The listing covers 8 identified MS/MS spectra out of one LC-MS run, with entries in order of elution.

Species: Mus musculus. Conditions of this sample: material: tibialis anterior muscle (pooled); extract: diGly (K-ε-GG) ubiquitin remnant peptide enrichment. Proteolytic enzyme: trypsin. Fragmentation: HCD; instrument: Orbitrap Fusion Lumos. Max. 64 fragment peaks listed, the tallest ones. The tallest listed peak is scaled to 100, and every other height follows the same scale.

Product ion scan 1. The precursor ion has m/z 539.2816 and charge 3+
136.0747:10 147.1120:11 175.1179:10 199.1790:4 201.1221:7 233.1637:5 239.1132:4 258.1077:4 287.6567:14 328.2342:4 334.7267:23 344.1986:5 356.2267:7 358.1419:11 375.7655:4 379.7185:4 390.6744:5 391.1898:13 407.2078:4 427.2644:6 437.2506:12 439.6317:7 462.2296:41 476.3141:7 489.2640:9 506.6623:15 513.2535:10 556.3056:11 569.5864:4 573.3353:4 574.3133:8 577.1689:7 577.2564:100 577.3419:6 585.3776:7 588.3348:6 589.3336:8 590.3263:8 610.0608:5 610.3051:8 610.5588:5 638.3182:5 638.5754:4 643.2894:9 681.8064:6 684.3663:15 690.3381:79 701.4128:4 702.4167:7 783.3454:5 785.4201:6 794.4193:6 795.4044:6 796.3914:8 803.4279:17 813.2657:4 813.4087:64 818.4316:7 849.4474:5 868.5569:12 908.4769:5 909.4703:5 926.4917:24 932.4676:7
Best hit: K(gg)IAEQELLDASER
Confidence: 99%
Share of listed intensity explained: 58%; Bond coverage: 10 of 12
Interpreted peaks:
136.0747 10 unknown
147.1120 11 unknown
175.1179 10 y1
199.1790 4 unknown
201.1221 7 unknown
233.1637 5 unknown
239.1132 4 unknown
258.1077 4 internal-EQ
287.6567 14 unknown
328.2342 4 a2
334.7267 23 unknown
344.1986 5 unknown
356.2267 7 b2
358.1419 11 unknown
375.7655 4 unknown
379.7185 4 unknown
390.6744 5 unknown
391.1898 13 y3
407.2078 4 b6(2+)
427.2644 6 b3
437.2506 12 unknown
439.6317 7 unknown
462.2296 41 y4
476.3141 7 unknown
489.2640 9 unknown
506.6623 15 unknown
513.2535 10 unknown
556.3056 11 b4
569.5864 4 unknown
573.3353 4 unknown
574.3133 8 unknown
577.1689 7 unknown
577.2564 100 y5
577.3419 6 unknown
585.3776 7 unknown
588.3348 6 unknown
589.3336 8 unknown
590.3263 8 unknown
610.0608 5 unknown
610.3051 8 unknown
610.5588 5 unknown
638.3182 5 unknown
638.5754 4 unknown
643.2894 9 unknown
681.8064 6 unknown
684.3663 15 b5
690.3381 79 y6
701.4128 4 unknown
702.4167 7 unknown
783.3454 5 unknown
785.4201 6 y7-H2O
794.4193 6 unknown
795.4044 6 b6-H2O
796.3914 8 b6-NH3
803.4279 17 y7
813.2657 4 unknown
813.4087 64 b6
818.4316 7 unknown
849.4474 5 unknown
868.5569 12 unknown
908.4769 5 b7-H2O
909.4703 5 b7-NH3
926.4917 24 b7
932.4676 7 y8

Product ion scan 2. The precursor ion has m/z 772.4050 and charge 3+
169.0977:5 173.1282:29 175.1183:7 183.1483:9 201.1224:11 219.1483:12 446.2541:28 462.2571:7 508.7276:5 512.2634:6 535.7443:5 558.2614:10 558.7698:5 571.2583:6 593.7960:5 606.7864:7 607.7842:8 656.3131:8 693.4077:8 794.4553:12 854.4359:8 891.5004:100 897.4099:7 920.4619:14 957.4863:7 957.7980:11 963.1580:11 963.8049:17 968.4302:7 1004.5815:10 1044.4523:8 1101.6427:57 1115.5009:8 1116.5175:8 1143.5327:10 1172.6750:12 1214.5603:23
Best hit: VFGAHKDC(cam)EVAPLPTIYK(gg)R
Confidence: 99%
Share of listed intensity explained: 63%; Bond coverage: 9 of 18; Protein's organism: Mus musculus
Interpreted peaks:
169.0977 5 internal-AP
173.1282 29 unknown
175.1183 7 y1
183.1483 9 unknown
201.1224 11 unknown
219.1483 12 a2
446.2541 28 y6(2+)
462.2571 7 unknown
508.7276 5 unknown
512.2634 6 b5
535.7443 5 unknown
558.2614 10 unknown
558.7698 5 unknown
571.2583 6 unknown
593.7960 5 unknown
606.7864 7 unknown
607.7842 8 b11(2+)
656.3131 8 b12(2+)
693.4077 8 y4
794.4553 12 y5
854.4359 8 unknown
891.5004 100 y6
897.4099 7 b8-H2O
920.4619 14 unknown
957.4863 7 unknown
957.7980 11 unknown
963.1580 11 unknown
963.8049 17 unknown
968.4302 7 unknown
1004.5815 10 y7
1044.4523 8 b9
1101.6427 57 y8
1115.5009 8 unknown
1116.5175 8 unknown
1143.5327 10 b10
1172.6750 12 y9
1214.5603 23 b11

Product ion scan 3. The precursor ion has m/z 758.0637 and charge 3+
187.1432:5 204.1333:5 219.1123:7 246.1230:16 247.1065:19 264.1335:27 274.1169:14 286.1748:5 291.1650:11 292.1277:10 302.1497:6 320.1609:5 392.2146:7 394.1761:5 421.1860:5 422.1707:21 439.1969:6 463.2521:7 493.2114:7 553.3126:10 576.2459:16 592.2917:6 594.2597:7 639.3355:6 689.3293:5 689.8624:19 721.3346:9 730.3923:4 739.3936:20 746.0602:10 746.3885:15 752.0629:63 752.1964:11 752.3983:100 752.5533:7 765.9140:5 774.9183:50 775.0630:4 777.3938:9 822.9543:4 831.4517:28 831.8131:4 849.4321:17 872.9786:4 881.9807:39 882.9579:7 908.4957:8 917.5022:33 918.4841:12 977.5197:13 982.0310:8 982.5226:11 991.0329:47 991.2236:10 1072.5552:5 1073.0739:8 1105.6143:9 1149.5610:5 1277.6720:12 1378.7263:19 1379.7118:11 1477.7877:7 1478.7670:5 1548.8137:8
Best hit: TIC(cam)LVTGTRKM(ox)LSAFNATSGK
Confidence: 90%
Share of listed intensity explained: 38%; Bond coverage: 7 of 20; Protein's organism: Mus musculus
Interpreted peaks:
187.1432 5 a2
204.1333 5 y2
219.1123 7 unknown
246.1230 16 unknown
247.1065 19 unknown
264.1335 27 unknown
274.1169 14 unknown
286.1748 5 unknown
291.1650 11 y3
292.1277 10 unknown
302.1497 6 unknown
320.1609 5 unknown
392.2146 7 y4
394.1761 5 unknown
421.1860 5 unknown
422.1707 21 unknown
439.1969 6 unknown
463.2521 7 y5
493.2114 7 unknown
553.3126 10 unknown
576.2459 16 unknown
592.2917 6 unknown
594.2597 7 unknown
639.3355 6 b11(2+)
689.3293 5 unknown
689.8624 19 unknown
721.3346 9 unknown
730.3923 4 b13-H2O(2+)
739.3936 20 b13(2+)
746.0602 10 unknown
746.3885 15 unknown
752.0629 63 p-H2O(3+)
752.1964 11 unknown
752.3983 100 p-NH3(3+)
752.5533 7 unknown
765.9140 5 b14-H2O(2+)
774.9183 50 b14(2+)
775.0630 4 unknown
777.3938 9 y8-H2O
822.9543 4 unknown
831.4517 28 unknown
831.8131 4 unknown
849.4321 17 unknown
872.9786 4 unknown
881.9807 39 unknown
882.9579 7 unknown
908.4957 8 unknown
917.5022 33 unknown
918.4841 12 unknown
977.5197 13 y10-H2O
982.0310 8 unknown
982.5226 11 b18-H2O(2+)
991.0329 47 unknown
991.2236 10 unknown
1072.5552 5 unknown
1073.0739 8 unknown
1105.6143 9 unknown
1149.5610 5 unknown
1277.6720 12 b11
1378.7263 19 unknown
1379.7118 11 unknown
1477.7877 7 b13
1478.7670 5 unknown
1548.8137 8 b14

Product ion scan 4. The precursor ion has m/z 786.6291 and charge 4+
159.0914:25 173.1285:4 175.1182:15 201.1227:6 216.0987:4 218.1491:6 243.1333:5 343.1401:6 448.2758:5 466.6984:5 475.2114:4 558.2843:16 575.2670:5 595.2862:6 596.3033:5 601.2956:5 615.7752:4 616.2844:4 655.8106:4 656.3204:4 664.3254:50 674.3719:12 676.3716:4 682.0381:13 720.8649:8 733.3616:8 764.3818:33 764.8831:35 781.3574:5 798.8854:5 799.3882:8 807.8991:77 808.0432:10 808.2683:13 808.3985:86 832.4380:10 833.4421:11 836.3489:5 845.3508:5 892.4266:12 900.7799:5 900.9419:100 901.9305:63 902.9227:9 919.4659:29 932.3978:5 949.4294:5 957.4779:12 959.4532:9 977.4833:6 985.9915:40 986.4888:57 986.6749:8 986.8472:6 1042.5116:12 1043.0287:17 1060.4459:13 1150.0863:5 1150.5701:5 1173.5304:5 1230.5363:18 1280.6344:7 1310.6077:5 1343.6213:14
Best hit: YKENYM(ox)SQLGIWSSIPDRPEHFHHR
Confidence: 99%
Share of listed intensity explained: 73%; Bond coverage: 15 of 24; Protein's organism: Mus musculus
Interpreted peaks:
159.0914 25 immonium W
173.1285 4 internal-SI-CO
175.1182 15 y1
201.1227 6 internal-SI
216.0987 4 internal-SQ
218.1491 6 unknown
243.1333 5 unknown
343.1401 6 unknown
448.2758 5 unknown
466.6984 5 b7(2+)
475.2114 4 unknown
558.2843 16 y8(2+)
575.2670 5 unknown
595.2862 6 internal-PDRPE
596.3033 5 y4
601.2956 5 unknown
615.7752 4 b10(2+)
616.2844 4 unknown
655.8106 4 y10-NH3(2+)
656.3204 4 unknown
664.3254 50 y10(2+)
674.3719 12 unknown
676.3716 4 unknown
682.0381 13 unknown
720.8649 8 y11(2+)
733.3616 8 y5
764.3818 33 y12(2+)
764.8831 35 y12(2+) M+1
781.3574 5 b6-CH4SO
798.8854 5 y13-H2O(2+)
799.3882 8 y13-NH3(2+)
807.8991 77 y13(2+)
808.0432 10 unknown
808.2683 13 unknown
808.3985 86 y13(2+) M+1
832.4380 10 unknown
833.4421 11 unknown
836.3489 5 unknown
845.3508 5 b6
892.4266 12 y14-NH3(2+)
900.7799 5 unknown
900.9419 100 y14(2+)
901.9305 63 unknown
902.9227 9 unknown
919.4659 29 unknown
932.3978 5 b7
949.4294 5 unknown
957.4779 12 y15(2+)
959.4532 9 y7
977.4833 6 y16-NH3(2+)
985.9915 40 y16(2+)
986.4888 57 y16(2+) M+1
986.6749 8 unknown
986.8472 6 unknown
1042.5116 12 y17(2+)
1043.0287 17 unknown
1060.4459 13 b8
1150.0863 5 y19(2+)
1150.5701 5 unknown
1173.5304 5 b9
1230.5363 18 b10
1280.6344 7 unknown
1310.6077 5 y10-NH3
1343.6213 14 b11

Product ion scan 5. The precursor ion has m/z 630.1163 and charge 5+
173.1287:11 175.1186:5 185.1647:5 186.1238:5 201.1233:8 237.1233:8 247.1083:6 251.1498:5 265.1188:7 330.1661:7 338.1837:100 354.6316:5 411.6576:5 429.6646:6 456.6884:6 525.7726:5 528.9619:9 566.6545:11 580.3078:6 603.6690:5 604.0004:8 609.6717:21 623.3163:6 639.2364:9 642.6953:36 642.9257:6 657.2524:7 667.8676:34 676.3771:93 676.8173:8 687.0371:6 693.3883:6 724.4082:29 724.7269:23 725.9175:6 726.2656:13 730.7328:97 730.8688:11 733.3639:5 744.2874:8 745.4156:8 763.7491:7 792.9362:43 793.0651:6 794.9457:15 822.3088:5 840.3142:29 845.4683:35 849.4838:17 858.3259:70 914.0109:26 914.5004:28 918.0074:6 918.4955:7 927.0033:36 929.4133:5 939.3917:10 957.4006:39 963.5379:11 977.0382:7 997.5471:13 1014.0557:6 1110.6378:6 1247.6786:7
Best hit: ESHDSTSNVYTVELHIGKVVLGDRGDYR
Confidence: 99%
Share of listed intensity explained: 73%; Bond coverage: 14 of 27; Protein's organism: Mus musculus
Interpreted peaks:
173.1287 11 internal-TV-CO
175.1186 5 y1
185.1647 5 unknown
186.1238 5 internal-GK
201.1233 8 internal-TV
237.1233 8 internal-YT-CO
247.1083 6 y4-NH3(2+)
251.1498 5 internal-LH
265.1188 7 internal-YT
330.1661 7 internal-TVE
338.1837 100 y2
354.6316 5 unknown
411.6576 5 unknown
429.6646 6 b8(2+)
456.6884 6 unknown
525.7726 5 y9(2+)
528.9619 9 y14(3+)
566.6545 11 y15(3+)
580.3078 6 unknown
603.6690 5 unknown
604.0004 8 unknown
609.6717 21 y16(3+)
623.3163 6 unknown
639.2364 9 b6-H2O
642.6953 36 y17(3+)
642.9257 6 unknown
657.2524 7 b6
667.8676 34 y12(2+)
676.3771 93 y18(3+)
676.8173 8 unknown
687.0371 6 unknown
693.3883 6 unknown
724.4082 29 y13(2+)
724.7269 23 unknown
725.9175 6 unknown
726.2656 13 b7-H2O
730.7328 97 y19(3+)
730.8688 11 unknown
733.3639 5 unknown
744.2874 8 b7
745.4156 8 unknown
763.7491 7 y20(3+)
792.9362 43 y14(2+)
793.0651 6 unknown
794.9457 15 unknown
822.3088 5 unknown
840.3142 29 b8-H2O
845.4683 35 unknown
849.4838 17 y15(2+)
858.3259 70 b8
914.0109 26 y16(2+)
914.5004 28 unknown
918.0074 6 unknown
918.4955 7 unknown
927.0033 36 unknown
929.4133 5 unknown
939.3917 10 b9-H2O
957.4006 39 b9
963.5379 11 y17(2+)
977.0382 7 unknown
997.5471 13 unknown
1014.0557 6 y18(2+)
1110.6378 6 unknown
1247.6786 7 unknown

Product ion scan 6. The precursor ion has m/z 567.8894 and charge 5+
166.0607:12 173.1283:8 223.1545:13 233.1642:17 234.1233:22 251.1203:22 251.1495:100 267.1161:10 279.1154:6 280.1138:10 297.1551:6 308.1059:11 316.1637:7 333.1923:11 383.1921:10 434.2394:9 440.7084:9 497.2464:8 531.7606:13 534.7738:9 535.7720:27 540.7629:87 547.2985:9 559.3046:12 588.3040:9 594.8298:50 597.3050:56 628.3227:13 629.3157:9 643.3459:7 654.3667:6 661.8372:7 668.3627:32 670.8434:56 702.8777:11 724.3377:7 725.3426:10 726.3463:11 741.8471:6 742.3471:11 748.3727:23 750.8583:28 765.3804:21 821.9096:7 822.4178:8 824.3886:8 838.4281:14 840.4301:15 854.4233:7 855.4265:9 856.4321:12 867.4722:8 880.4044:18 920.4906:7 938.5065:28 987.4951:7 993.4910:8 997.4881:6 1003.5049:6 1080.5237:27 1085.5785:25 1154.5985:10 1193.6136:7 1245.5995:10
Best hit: LHPAQKPTPFAFC(cam)FISLDHGHTWK
Confidence: 99%
Share of listed intensity explained: 66%; Bond coverage: 14 of 23; Protein's organism: Mus musculus
Interpreted peaks:
166.0607 12 unknown
173.1283 8 unknown
223.1545 13 a2
233.1642 17 unknown
234.1233 22 unknown
251.1203 22 unknown
251.1495 100 b2
267.1161 10 unknown
279.1154 6 unknown
280.1138 10 internal-FC(cam)-CO
297.1551 6 internal-PAQ
308.1059 11 internal-FC(cam)
316.1637 7 y2-NH3
333.1923 11 y2
383.1921 10 y6(2+)
434.2394 9 y3
440.7084 9 y7(2+)
497.2464 8 y8(2+)
531.7606 13 y9-H2O(2+)
534.7738 9 unknown
535.7720 27 unknown
540.7629 87 y9(2+)
547.2985 9 b5
559.3046 12 b10(2+)
588.3040 9 y10-H2O(2+)
594.8298 50 b11(2+)
597.3050 56 y10(2+)
628.3227 13 y5
629.3157 9 unknown
643.3459 7 unknown
654.3667 6 unknown
661.8372 7 y11-H2O(2+)
668.3627 32 b12(2+)
670.8434 56 y11(2+)
702.8777 11 unknown
724.3377 7 unknown
725.3426 10 unknown
726.3463 11 unknown
741.8471 6 y12-H2O(2+)
742.3471 11 y12-NH3(2+)
748.3727 23 b13(2+)
750.8583 28 y12(2+)
765.3804 21 y6
821.9096 7 b14(2+)
822.4178 8 b14(2+) M+1
824.3886 8 y13(2+)
838.4281 14 unknown
840.4301 15 unknown
854.4233 7 unknown
855.4265 9 unknown
856.4321 12 unknown
867.4722 8 unknown
880.4044 18 y7
920.4906 7 unknown
938.5065 28 unknown
987.4951 7 unknown
993.4910 8 y8
997.4881 6 unknown
1003.5049 6 unknown
1080.5237 27 y9
1085.5785 25 unknown
1154.5985 10 unknown
1193.6136 7 y10
1245.5995 10 unknown

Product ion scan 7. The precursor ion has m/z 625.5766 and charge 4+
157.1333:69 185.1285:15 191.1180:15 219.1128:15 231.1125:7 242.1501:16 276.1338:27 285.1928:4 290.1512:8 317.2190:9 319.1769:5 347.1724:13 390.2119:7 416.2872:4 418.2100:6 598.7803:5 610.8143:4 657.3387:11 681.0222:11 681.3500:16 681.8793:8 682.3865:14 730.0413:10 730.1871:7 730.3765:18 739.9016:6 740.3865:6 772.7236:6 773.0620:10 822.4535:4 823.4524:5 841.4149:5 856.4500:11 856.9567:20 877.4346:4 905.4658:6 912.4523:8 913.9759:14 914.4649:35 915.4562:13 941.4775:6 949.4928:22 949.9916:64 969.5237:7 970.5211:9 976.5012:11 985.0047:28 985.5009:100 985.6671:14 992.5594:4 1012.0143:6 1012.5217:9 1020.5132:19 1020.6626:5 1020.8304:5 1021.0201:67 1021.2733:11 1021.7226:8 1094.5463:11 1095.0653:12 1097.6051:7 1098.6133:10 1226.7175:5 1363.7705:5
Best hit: AIGAFAAADSFDHKKFFQMVGLK
Confidence: 99%
Share of listed intensity explained: 35%; Bond coverage: 11 of 22; Protein's organism: Mus musculus
Interpreted peaks:
157.1333 69 a2
185.1285 15 b2
191.1180 15 unknown
219.1128 15 unknown
231.1125 7 unknown
242.1501 16 b3
276.1338 27 internal-GAF
285.1928 4 unknown
290.1512 8 internal-AFA
317.2190 9 y3
319.1769 5 unknown
347.1724 13 internal-GAFA
390.2119 7 unknown
416.2872 4 y4
418.2100 6 unknown
598.7803 5 unknown
610.8143 4 unknown
657.3387 11 unknown
681.0222 11 unknown
681.3500 16 unknown
681.8793 8 unknown
682.3865 14 unknown
730.0413 10 unknown
730.1871 7 unknown
730.3765 18 unknown
739.9016 6 unknown
740.3865 6 unknown
772.7236 6 unknown
773.0620 10 unknown
822.4535 4 y7
823.4524 5 y7 M+1
841.4149 5 unknown
856.4500 11 y14(2+)
856.9567 20 y14(2+) M+1
877.4346 4 unknown
905.4658 6 unknown
912.4523 8 unknown
913.9759 14 y15(2+)
914.4649 35 unknown
915.4562 13 unknown
941.4775 6 unknown
949.4928 22 y16(2+)
949.9916 64 unknown
969.5237 7 y8
970.5211 9 unknown
976.5012 11 y17-NH3(2+)
985.0047 28 y17(2+)
985.5009 100 unknown
985.6671 14 unknown
992.5594 4 unknown
1012.0143 6 y18-NH3(2+)
1012.5217 9 y18-NH3(2+) M+1
1020.5132 19 y18(2+)
1020.6626 5 unknown
1020.8304 5 unknown
1021.0201 67 unknown
1021.2733 11 unknown
1021.7226 8 unknown
1094.5463 11 unknown
1095.0653 12 unknown
1097.6051 7 unknown
1098.6133 10 unknown
1226.7175 5 unknown
1363.7705 5 unknown

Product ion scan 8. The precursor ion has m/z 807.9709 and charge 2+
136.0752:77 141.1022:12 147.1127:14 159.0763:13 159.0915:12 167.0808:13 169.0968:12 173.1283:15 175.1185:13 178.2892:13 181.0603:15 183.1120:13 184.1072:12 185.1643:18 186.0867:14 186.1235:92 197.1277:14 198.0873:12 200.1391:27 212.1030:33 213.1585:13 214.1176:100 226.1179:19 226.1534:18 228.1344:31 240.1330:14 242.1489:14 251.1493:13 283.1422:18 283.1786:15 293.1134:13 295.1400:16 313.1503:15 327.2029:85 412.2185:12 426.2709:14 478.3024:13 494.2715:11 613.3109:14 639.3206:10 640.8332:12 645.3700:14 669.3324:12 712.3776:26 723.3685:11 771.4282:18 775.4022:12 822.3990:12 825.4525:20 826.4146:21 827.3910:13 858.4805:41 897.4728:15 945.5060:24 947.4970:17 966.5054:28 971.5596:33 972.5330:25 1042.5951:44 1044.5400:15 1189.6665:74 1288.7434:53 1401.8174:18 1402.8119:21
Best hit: NVIVFALSGHVLFAK
Confidence: 99%
Share of listed intensity explained: 43%; Bond coverage: 8 of 14; Protein's organism: Mus musculus
Interpreted peaks:
136.0752 77 unknown
141.1022 12 unknown
147.1127 14 y1
159.0763 13 unknown
159.0915 12 unknown
167.0808 13 unknown
169.0968 12 unknown
173.1283 15 unknown
175.1185 13 unknown
178.2892 13 unknown
181.0603 15 unknown
183.1120 13 unknown
184.1072 12 unknown
185.1643 18 unknown
186.0867 14 unknown
186.1235 92 a2
197.1277 14 unknown
198.0873 12 unknown
200.1391 27 y2-H2O
212.1030 33 unknown
213.1585 13 unknown
214.1176 100 b2
226.1179 19 unknown
226.1534 18 unknown
228.1344 31 unknown
240.1330 14 unknown
242.1489 14 unknown
251.1493 13 unknown
283.1422 18 unknown
283.1786 15 unknown
293.1134 13 unknown
295.1400 16 unknown
313.1503 15 unknown
327.2029 85 b3
412.2185 12 unknown
426.2709 14 b4
478.3024 13 y4
494.2715 11 unknown
613.3109 14 unknown
639.3206 10 unknown
640.8332 12 unknown
645.3700 14 unknown
669.3324 12 unknown
712.3776 26 unknown
723.3685 11 unknown
771.4282 18 unknown
775.4022 12 unknown
822.3990 12 unknown
825.4525 20 unknown
826.4146 21 unknown
827.3910 13 unknown
858.4805 41 y8
897.4728 15 unknown
945.5060 24 unknown
947.4970 17 unknown
966.5054 28 unknown
971.5596 33 y9
972.5330 25 unknown
1042.5951 44 y10
1044.5400 15 unknown
1189.6665 74 y11
1288.7434 53 y12
1401.8174 18 y13
1402.8119 21 y13 M+1